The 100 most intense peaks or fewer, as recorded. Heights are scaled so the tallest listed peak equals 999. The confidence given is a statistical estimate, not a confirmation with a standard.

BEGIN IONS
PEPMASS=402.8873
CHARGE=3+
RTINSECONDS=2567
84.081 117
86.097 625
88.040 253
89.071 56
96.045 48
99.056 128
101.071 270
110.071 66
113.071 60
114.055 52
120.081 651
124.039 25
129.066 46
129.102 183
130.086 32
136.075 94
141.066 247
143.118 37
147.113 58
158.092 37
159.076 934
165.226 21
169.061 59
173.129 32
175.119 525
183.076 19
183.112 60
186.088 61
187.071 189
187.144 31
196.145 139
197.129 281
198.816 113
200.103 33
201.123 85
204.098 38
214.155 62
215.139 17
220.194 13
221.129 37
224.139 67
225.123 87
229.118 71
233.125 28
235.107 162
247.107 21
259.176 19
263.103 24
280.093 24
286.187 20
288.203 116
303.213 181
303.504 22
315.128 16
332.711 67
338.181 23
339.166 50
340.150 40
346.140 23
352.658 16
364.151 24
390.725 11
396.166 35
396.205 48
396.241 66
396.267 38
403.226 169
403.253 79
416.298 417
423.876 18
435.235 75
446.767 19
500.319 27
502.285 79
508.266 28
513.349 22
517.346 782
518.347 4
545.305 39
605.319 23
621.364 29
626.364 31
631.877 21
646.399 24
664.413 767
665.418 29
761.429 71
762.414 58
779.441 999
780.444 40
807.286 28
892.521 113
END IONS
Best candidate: DAQLDFTLKR (secure)
Modified residues: none | Monoisotopic mass: 1205.6404 Da | Mass error: -0.3 ppm | Bonds covered: 8 of 9 | Observed mass: 1205.640 Da | Stretches of unproven order: D1-A2
Ion assignments: 779.441 (y(6)), 159.076 (a(2)), 517.346 (y(4)), 664.413 (y(5)), 120.081 (imm F), 86.097 (imm L/I), 175.119 (y(1)), 416.298 (y(3)), 197.129 (int. TL-H2O), 101.071 (imm Q), 88.040 (a(1)), 187.071 (b(2)), 303.213 (y(2)), 235.107 (int. DF-CO), 84.081 (imm K-NH3), 892.521 (y(7)), 201.123 (int. LD-CO), 502.285 (y(8)-NH3++), 229.118 (int. LD), 761.429 (y(6)-H2O), 332.711 (y(5)++), 169.061 (b(2)-H2O), 762.414 (y(6)-NH3), 780.444 (y(6) isotope), 158.092 (y(1)-NH3), 200.103 (int. AQ), 187.144 (int. TL-CO), 665.418 (y(5) isotope), 500.319 (y(4)-NH3), 646.399 (y(5)-H2O), 364.151 (int. DFT), 263.103 (int. DF), 346.140 (int. DFT-H2O), 286.187 (y(2)-NH3), 446.767 (y(7)++), 259.176 (y(4)++), 215.139 (int. TL), 315.128 (b(3)), 518.347 (y(4) isotope)

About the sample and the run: Organism of origin: Schistosoma mansoni. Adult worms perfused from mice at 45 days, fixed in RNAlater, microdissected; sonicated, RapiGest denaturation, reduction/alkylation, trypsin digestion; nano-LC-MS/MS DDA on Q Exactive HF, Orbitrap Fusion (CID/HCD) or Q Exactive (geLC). The sample: material: esophageal fragment; time: adult, 45 days after mouse infection. Digestion: trypsin.